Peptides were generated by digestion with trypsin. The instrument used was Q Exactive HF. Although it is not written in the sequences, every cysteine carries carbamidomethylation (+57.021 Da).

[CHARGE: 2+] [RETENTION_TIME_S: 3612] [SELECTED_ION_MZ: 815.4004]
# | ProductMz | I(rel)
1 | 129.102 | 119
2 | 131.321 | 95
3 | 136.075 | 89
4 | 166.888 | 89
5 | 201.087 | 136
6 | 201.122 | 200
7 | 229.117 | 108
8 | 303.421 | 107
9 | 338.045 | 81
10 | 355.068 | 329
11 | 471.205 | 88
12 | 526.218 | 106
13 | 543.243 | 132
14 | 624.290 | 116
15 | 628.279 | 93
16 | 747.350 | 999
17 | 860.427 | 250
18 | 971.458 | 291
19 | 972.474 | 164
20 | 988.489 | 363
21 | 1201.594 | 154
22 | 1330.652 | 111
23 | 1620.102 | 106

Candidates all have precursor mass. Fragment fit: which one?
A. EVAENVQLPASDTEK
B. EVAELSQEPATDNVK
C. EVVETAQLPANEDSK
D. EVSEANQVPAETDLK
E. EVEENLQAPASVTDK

Candidate A.

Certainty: 0.99
Labelled peaks:
747.350  y7
860.427  y8
988.489  y9
1201.594  y11
1330.652  y12
229.117  b2
543.243  b5
129.102  y1-H2O
971.458  y9-NH3
526.218  b5-NH3
624.290  b6-H2O
201.122  a2
201.087  int AE